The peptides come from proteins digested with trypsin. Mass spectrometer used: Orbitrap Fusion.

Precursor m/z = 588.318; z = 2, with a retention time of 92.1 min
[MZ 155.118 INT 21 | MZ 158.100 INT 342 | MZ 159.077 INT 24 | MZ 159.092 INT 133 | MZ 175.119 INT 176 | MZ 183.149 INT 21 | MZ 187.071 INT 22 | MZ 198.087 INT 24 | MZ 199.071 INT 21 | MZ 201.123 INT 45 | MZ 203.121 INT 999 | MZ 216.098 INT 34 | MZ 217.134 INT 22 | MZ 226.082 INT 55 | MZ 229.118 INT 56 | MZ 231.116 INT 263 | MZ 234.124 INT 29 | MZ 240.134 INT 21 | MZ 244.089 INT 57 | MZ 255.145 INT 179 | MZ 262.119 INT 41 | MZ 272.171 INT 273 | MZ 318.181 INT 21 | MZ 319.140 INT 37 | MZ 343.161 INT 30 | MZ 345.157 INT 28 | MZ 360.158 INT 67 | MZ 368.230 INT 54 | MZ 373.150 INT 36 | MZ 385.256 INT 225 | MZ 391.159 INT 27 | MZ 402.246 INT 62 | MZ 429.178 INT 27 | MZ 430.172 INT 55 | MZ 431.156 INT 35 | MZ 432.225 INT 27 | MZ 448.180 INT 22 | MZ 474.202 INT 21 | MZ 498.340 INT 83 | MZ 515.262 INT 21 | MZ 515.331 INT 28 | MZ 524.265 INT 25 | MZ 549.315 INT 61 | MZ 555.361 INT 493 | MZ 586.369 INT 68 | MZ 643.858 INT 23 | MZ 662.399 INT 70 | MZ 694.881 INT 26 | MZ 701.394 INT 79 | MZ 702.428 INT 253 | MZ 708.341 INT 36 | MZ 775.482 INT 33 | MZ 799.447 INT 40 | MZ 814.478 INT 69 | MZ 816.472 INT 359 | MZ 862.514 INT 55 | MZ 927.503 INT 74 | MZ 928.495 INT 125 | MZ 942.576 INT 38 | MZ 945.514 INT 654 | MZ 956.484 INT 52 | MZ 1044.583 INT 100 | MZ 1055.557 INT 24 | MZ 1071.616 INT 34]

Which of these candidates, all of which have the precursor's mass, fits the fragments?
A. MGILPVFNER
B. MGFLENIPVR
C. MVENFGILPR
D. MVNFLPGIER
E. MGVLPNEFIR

Answer: C
The matched b and y ions number 2 for A, 2 for B, 12 for C, 5 for D and 2 for E.

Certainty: very strong
Assignments: 175.119 y1; 201.123 int VE-CO; 203.121 a2; 229.118 int VE; 231.116 b2; 234.124 int NF-CO; 255.145 y2-NH3; 262.119 int NF; 272.171 y2; 318.181 int FGI; 319.140 int NFG; 343.161 int VEN; 360.158 b3; 368.230 y3-NH3; 373.150 int ENF-H2O; 385.256 y3; 391.159 int ENF; 432.225 int NFGI; 448.180 int ENFG; 474.202 b4; 498.340 y4; 555.361 y5; 702.428 y6; 799.447 y7-NH3; 816.472 y7; 927.503 y8-H2O; 928.495 y8-NH3; 945.514 y8; 1044.583 y9
Further peaks fit a co-eluting peptide: MGWTSQEKLDAIVQR [z=3] - 402.246 y3; 515.331 y4; 586.369 y5; 701.394 y6; 814.478 y7; 942.576 y8; 1071.616 y9